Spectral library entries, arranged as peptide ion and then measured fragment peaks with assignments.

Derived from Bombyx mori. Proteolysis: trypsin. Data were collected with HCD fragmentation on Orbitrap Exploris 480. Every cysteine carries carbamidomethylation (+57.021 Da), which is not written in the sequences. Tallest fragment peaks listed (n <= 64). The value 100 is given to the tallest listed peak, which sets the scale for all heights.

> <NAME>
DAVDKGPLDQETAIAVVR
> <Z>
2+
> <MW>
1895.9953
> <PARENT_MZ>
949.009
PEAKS
add_peak(152.088, 4.4)
add_peak(159.077, 9.6) a2
add_peak(159.093, 3.2)
add_peak(175.120, 24.8) y1
add_peak(187.073, 26.4) b2
add_peak(209.093, 2.6)
add_peak(212.104, 3.8)
add_peak(215.103, 2.9) internal VD
add_peak(226.120, 21.1)
add_peak(232.141, 3.4)
add_peak(241.119, 3.6)
add_peak(244.131, 37.3) internal DK
add_peak(258.147, 2.8) a3
add_peak(274.188, 7.2) y2
add_peak(279.135, 2.6)
add_peak(283.141, 3.2)
add_peak(286.142, 16.9) b3
add_peak(301.152, 3.4) internal DKG
add_peak(325.189, 3.2)
add_peak(343.199, 3.7) internal VDK
add_peak(373.259, 4.3) y3
add_peak(401.169, 13.3) b4
add_peak(444.298, 11.8) y4
add_peak(447.260, 2.9)
add_peak(511.288, 4.9)
add_peak(529.264, 5.5) b5
add_peak(557.381, 2.8) y5
add_peak(568.276, 11.0) b6-H2O
add_peak(586.287, 18.6) b6
add_peak(628.424, 5.4) y6
add_peak(648.348, 4.1)
add_peak(684.875, 2.8)
add_peak(729.467, 11.1) y7
add_peak(748.931, 22.9) y14(2+)
add_peak(796.423, 3.3) b8
add_peak(806.447, 16.5) y15(2+)
add_peak(844.439, 3.3)
add_peak(855.978, 4.8) y16(2+)
add_peak(858.514, 10.8) y8
add_peak(859.505, 3.5)
add_peak(891.497, 5.8) y17(2+)
add_peak(904.436, 4.4)
add_peak(911.453, 7.9) b9
add_peak(917.497, 6.7)
add_peak(930.470, 4.7)
add_peak(931.467, 12.8)
add_peak(932.452, 3.5)
add_peak(940.015, 6.5) prec-H2O(2+)
add_peak(940.503, 12.5) prec-NH3(2+)
add_peak(956.472, 2.8)
add_peak(969.539, 3.5) y9-NH3
add_peak(986.570, 29.9) y9
add_peak(1101.599, 19.9) y10
add_peak(1174.599, 4.9)
add_peak(1214.684, 5.2) y11
add_peak(1294.664, 2.6)
add_peak(1295.663, 2.7)
add_peak(1311.736, 53.5) y12
add_peak(1313.758, 4.2)
add_peak(1351.739, 2.7) y13-NH3
add_peak(1368.760, 100.0) y13
add_peak(1496.865, 6.5) y14
add_peak(1611.879, 9.4) y15
add_peak(1612.905, 6.2)
Certainty: 99%

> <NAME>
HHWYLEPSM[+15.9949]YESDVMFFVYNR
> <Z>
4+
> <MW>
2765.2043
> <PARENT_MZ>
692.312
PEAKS
add_peak(217.136, 36.2)
add_peak(219.151, 15.5)
add_peak(221.130, 22.8)
add_peak(223.156, 19.7)
add_peak(227.177, 14.2)
add_peak(228.287, 16.6)
add_peak(229.121, 11.1)
add_peak(234.147, 15.6)
add_peak(245.128, 11.2)
add_peak(249.125, 11.1)
add_peak(249.162, 11.3)
add_peak(251.151, 27.3)
add_peak(255.172, 15.6)
add_peak(258.101, 15.2)
add_peak(262.155, 14.8)
add_peak(267.151, 17.7)
add_peak(272.138, 11.3) y2-NH3
add_peak(275.127, 41.6) b2
add_peak(289.164, 11.5) y2
add_peak(293.116, 14.4)
add_peak(295.146, 12.1)
add_peak(335.196, 13.5)
add_peak(388.221, 10.8)
add_peak(420.192, 15.9)
add_peak(435.203, 14.0) y3-NH3
add_peak(452.228, 87.9) y3
add_peak(461.206, 13.3) b3
add_peak(488.324, 25.4)
add_peak(495.187, 11.0)
add_peak(533.755, 13.4)
add_peak(534.257, 15.7)
add_peak(551.297, 88.7) y4
add_peak(569.272, 22.0)
add_peak(603.355, 21.8)
add_peak(624.271, 26.2) b4
add_peak(633.793, 33.9)
add_peak(634.295, 39.5)
add_peak(642.311, 11.1)
add_peak(668.306, 26.5)
add_peak(698.368, 100.0) y5
add_peak(699.813, 14.0)
add_peak(700.325, 14.0)
add_peak(713.809, 43.5)
add_peak(732.392, 40.4)
add_peak(737.354, 20.7) b5
add_peak(809.420, 35.9)
add_peak(826.297, 26.3)
add_peak(837.346, 11.9) b13-H2O(2+)
add_peak(838.392, 14.5)
add_peak(845.438, 86.5) y6
add_peak(846.453, 32.8)
add_peak(846.852, 14.4)
add_peak(847.366, 12.2)
add_peak(866.400, 75.7) b6
add_peak(869.987, 10.4)
add_peak(870.485, 13.1)
add_peak(879.471, 34.8)
add_peak(920.505, 10.8)
add_peak(964.518, 12.0)
add_peak(967.532, 12.2)
add_peak(976.478, 31.8) y7
add_peak(980.511, 71.2)
add_peak(1093.603, 20.8)
add_peak(1197.530, 11.0) b9
Certainty: 98%

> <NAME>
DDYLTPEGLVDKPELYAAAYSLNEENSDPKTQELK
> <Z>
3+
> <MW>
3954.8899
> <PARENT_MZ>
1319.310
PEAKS
add_peak(277.156, 6.0) internal YL
add_peak(284.126, 6.8) internal PEG
add_peak(332.111, 4.7)
add_peak(340.190, 3.7) internal PEL
add_peak(366.132, 5.9) a3
add_peak(369.217, 5.3)
add_peak(378.205, 7.7) internal YLT
add_peak(389.243, 4.3) y3
add_peak(394.127, 72.3) b3
add_peak(397.211, 9.5) internal PEGL
add_peak(422.253, 4.1) y7(2+)
add_peak(450.154, 3.8)
add_peak(479.216, 3.9) a4
add_peak(495.174, 4.8)
add_peak(496.280, 8.6) internal PEGLV
add_peak(507.212, 26.1) b4
add_peak(517.303, 5.2) y4
add_peak(580.263, 4.4) a5
add_peak(584.309, 6.2) internal PKTQE
add_peak(590.249, 10.3) b5-H2O
add_peak(608.260, 31.8) b5
add_peak(611.307, 11.6) internal PEGLVD
add_peak(618.350, 11.7) y5
add_peak(697.394, 8.8) internal PKTQEL
add_peak(739.404, 12.5)
add_peak(825.491, 5.3) y7-H2O
add_peak(843.499, 100.0) y7
add_peak(958.529, 5.3) y8
add_peak(959.515, 4.1)
add_peak(1045.560, 10.7) y9
add_peak(1078.585, 5.0)
add_peak(1117.227, 6.6)
add_peak(1159.605, 6.5) y10
add_peak(1160.596, 8.2)
add_peak(1241.648, 5.8)
add_peak(1288.646, 6.6) y11
add_peak(1289.641, 7.0) y11 isotope
add_peak(1312.689, 6.2)
add_peak(1313.663, 5.0)
add_peak(1370.191, 6.4)
add_peak(1383.725, 7.9)
add_peak(1417.693, 5.8) y12
add_peak(1418.693, 6.4) y25-NH3(2+)
add_peak(1427.709, 3.9)
add_peak(1454.764, 8.3)
add_peak(1531.736, 12.1) y13
add_peak(1617.832, 4.5)
add_peak(1618.814, 3.9)
add_peak(1644.824, 5.4) y14
add_peak(1645.807, 5.5)
add_peak(1666.328, 4.5) y30-NH3(2+)
add_peak(1674.829, 10.9) y30(2+)
add_peak(1675.334, 28.5) y30(2+) isotope
add_peak(1686.842, 3.7)
add_peak(1725.859, 5.0)
add_peak(1731.867, 9.7) y15
add_peak(1732.847, 11.6)
add_peak(1733.825, 5.8)
add_peak(1894.921, 5.3) y16
add_peak(1895.910, 8.3) y16 isotope
add_peak(1965.953, 3.9) y17
add_peak(2062.021, 4.0) b19
add_peak(2506.159, 5.3)
add_peak(2507.167, 9.8)
Certainty: 99%

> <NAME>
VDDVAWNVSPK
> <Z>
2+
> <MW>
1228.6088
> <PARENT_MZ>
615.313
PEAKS
add_peak(129.103, 38.5) y1-H2O
add_peak(130.067, 8.4)
add_peak(130.087, 30.2) y1-NH3
add_peak(136.077, 25.2)
add_peak(141.103, 5.7)
add_peak(143.119, 9.9) internal VA-CO
add_peak(145.062, 5.5)
add_peak(147.114, 49.2) y1
add_peak(159.093, 21.1) imm W
add_peak(169.098, 33.0)
add_peak(169.135, 9.4)
add_peak(171.115, 8.5) internal VA
add_peak(175.121, 10.5)
add_peak(185.093, 5.9) internal SP
add_peak(186.125, 6.0) internal NV-CO
add_peak(187.109, 60.7) a2
add_peak(197.093, 11.6) b2-H2O
add_peak(199.109, 8.2)
add_peak(214.121, 7.3) internal NV
add_peak(215.104, 51.7) b2
add_peak(225.100, 6.3)
add_peak(226.156, 8.3) y2-H2O
add_peak(227.104, 8.6)
add_peak(231.062, 6.8) internal DD
add_peak(244.167, 54.9) y2
add_peak(258.123, 7.6)
add_peak(272.173, 5.9)
add_peak(273.138, 6.1)
add_peak(286.142, 8.4) internal DVA
add_peak(301.128, 15.5)
add_peak(302.135, 11.4) a3
add_peak(303.207, 6.2)
add_peak(308.126, 5.5)
add_peak(326.136, 8.0)
add_peak(330.132, 100.0) b3
add_peak(331.196, 46.2) y3
add_peak(372.169, 12.5) internal AWN
add_peak(383.198, 7.2)
add_peak(401.163, 9.1)
add_peak(401.205, 6.6)
add_peak(402.159, 6.6)
add_peak(430.271, 7.9) y4
add_peak(430.727, 10.0)
add_peak(471.227, 6.1)
add_peak(472.234, 7.6)
add_peak(541.255, 5.4)
add_peak(543.777, 11.8)
add_peak(544.308, 15.9) y5
add_peak(545.319, 14.2)
add_peak(558.271, 5.6)
add_peak(559.264, 5.7)
add_peak(560.331, 8.2)
add_peak(598.274, 7.3)
add_peak(723.389, 14.0)
add_peak(730.395, 21.8) y6
add_peak(731.396, 35.5)
add_peak(801.435, 29.2) y7
add_peak(802.435, 62.9)
add_peak(860.446, 14.1)
add_peak(901.508, 13.0)
add_peak(989.490, 6.6)
add_peak(1015.535, 5.8) y9
add_peak(1016.531, 29.7)
add_peak(1131.560, 30.5)
Certainty: 99%